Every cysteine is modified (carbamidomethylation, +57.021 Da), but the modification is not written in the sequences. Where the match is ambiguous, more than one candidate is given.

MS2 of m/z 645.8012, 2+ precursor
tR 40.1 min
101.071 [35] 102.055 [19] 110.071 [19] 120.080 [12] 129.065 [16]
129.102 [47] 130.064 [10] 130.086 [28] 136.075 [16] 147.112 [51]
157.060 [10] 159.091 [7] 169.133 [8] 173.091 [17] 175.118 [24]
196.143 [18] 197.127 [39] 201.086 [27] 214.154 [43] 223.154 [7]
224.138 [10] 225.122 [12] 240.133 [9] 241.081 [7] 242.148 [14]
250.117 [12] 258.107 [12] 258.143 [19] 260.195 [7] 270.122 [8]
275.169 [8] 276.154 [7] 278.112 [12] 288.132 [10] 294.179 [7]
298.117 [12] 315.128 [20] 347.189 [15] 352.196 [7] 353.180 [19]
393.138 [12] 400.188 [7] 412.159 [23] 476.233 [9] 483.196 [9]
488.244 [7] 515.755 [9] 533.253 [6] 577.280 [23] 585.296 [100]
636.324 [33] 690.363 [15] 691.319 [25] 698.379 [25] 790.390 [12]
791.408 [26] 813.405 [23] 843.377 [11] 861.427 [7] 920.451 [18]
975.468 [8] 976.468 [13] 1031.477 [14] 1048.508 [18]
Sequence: EWNAVSAEEQK, probability 99%
Elemental formula: C55H83N15O21; Calculated mass: 1289.5888 Da; Share of listed intensity explained: 29%; Cleavages seen: 7 of 10; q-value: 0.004; Organism: Sparus aurata; Observed mass: 1289.588 Da
Fragment ions:
- imm Q, 101.071
- a1, 102.055
- y1-H2O, 129.102
- y1-NH3, 130.086
- y1, 147.112
- imm W, 159.091
- y2-NH3, 258.143
- y2, 275.169
- a2, 288.132
- b2-H2O, 298.117
- b3-H2O, 412.159
- b4-H2O, 483.196
- y4, 533.253
- y6, 691.319
- y7, 790.390
- y8, 861.427
- y9, 975.468

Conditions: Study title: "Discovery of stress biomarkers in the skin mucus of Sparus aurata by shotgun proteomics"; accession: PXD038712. This one is from Sparus aurata. Experimental condition: material: skin mucus; treatment: hypoxia. For digestion, trypsin was used. The peptides were measured on Q Exactive.